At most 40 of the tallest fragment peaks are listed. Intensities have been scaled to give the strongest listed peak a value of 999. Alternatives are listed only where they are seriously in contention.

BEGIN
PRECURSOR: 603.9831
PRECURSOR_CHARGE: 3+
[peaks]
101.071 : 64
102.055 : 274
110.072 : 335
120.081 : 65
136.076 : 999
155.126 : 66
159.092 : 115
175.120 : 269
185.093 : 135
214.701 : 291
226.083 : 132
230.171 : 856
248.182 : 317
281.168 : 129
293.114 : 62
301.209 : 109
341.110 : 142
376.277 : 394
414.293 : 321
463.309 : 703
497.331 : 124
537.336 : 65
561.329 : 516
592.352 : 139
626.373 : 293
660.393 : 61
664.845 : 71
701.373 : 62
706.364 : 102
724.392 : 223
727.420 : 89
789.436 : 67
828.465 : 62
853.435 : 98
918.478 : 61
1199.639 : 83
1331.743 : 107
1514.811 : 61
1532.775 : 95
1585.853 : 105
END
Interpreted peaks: 376.277 (y_1 +K[+229.1629]) | 463.309 (y_2 +S) | 626.373 (y_3 +Y) | 727.420 (y_4 +T) | 828.465 (y_5 +T) | 301.209 (b_1 +[+229.1629]-A) | 414.293 (b_2 +I) | 561.329 (b_3 +M[+15.9949]) | 724.392 (b_4 +Y) | 853.435 (b_5 +E) | 497.331 (b_3-CH4SO) | 660.393 (b_4-CH4SO) | 789.436 (b_5-CH4SO) | 918.478 (b_6-CH4SO) | 293.114 (int. YE) | 102.055 (Imm-E) | 136.076 (Imm-Y) | 230.171 (cleaved tag)
Candidates:
1. [+229.1629]-AIM[+15.9949]YEETTYSK[+229.1629] (0.99)
Modified residues: a TMT 6/10/11-plex tag on the N-terminus, oxidation on M3 and a TMT 6/10/11-plex tag on K11
Elemental formula: C75[13C]8H130N14[15N]2O26S
Share of listed intensity explained: 64%
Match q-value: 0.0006
From protein: DNA mismatch repair protein Msh6 (MSH6, P52701)
Taxon: Homo sapiens
Precursor neutral mass: 1808.927 Da
Order not fixed by the main ion series: none

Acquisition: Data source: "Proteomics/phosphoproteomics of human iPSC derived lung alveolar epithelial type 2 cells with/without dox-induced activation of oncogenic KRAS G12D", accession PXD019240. Taxonomy: Homo sapiens. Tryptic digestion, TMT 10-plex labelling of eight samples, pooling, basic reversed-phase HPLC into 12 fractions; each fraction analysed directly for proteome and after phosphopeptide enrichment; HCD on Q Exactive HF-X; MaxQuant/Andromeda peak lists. Sample details: strain: iPSC line with NKX2-1 GFP and SFTPC tdTomato reporters; material: iPSC-derived alveolar epithelial type 2 cells; genotype: doxycycline-inducible KRAS G12D in AAVS1; extract: whole proteome; tmt mix: doxycycline vs vehicle. The enzyme used for digestion was trypsin. MS/MS acquired on Q Exactive HF-X. Processing: isotope clusters collapsed and converted to charge 1; other peaks left as measured.